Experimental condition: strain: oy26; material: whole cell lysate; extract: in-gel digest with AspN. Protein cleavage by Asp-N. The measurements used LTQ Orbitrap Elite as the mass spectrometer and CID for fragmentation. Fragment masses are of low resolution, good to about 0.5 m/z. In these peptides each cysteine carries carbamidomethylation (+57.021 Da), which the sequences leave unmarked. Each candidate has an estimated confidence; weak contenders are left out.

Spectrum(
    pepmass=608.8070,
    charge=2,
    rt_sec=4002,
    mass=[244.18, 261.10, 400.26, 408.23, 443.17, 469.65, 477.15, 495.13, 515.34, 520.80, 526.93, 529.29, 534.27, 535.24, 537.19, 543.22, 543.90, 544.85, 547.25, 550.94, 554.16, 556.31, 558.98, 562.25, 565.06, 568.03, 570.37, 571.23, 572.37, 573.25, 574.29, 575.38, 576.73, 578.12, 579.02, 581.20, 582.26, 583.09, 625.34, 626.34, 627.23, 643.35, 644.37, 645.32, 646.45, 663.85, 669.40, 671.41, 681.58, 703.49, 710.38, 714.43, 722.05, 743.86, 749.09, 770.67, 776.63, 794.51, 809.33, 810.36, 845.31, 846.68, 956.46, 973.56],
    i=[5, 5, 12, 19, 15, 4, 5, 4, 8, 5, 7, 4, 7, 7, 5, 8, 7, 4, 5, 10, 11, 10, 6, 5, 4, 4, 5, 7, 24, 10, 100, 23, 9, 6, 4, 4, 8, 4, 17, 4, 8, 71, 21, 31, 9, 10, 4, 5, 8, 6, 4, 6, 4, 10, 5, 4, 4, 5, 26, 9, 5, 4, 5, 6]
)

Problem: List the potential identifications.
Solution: DQKSLAPSEEL (confident)

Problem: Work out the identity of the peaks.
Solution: b(2) = 244.18; y(2) = 261.10; y(4) = 477.15; b(5)-H2O = 554.16; y(5)-H2O = 556.31; b(5) = 572.37; b(5)+i = 573.25; y(5) = 574.29; y(5)+i = 575.38; b(6)-H2O = 625.34; y(6)-H2O = 627.23; b(6) = 643.35; b(6)+i = 644.37; y(6) = 645.32; y(6)+i = 646.45; b(8)-H2O = 809.33; b(8)-H2O+i = 810.36; y(8) = 845.31; y(9) = 973.56

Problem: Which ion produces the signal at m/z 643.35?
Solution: The ion observed at m/z 643.35 is b(6). It represents the first 6 residues (DQKSLA), charge 1+.

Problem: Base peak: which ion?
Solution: At m/z 574.29 the ion is y(5), which denotes the last 5 residues (PSEEL), charge 1+.

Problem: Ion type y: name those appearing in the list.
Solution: y2, y4, y5, y6, y8 and y9.

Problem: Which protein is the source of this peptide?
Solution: TPR repeat-containing protein C19B12.01 (SPAC19B12.01, O36033), residues 276 to 286.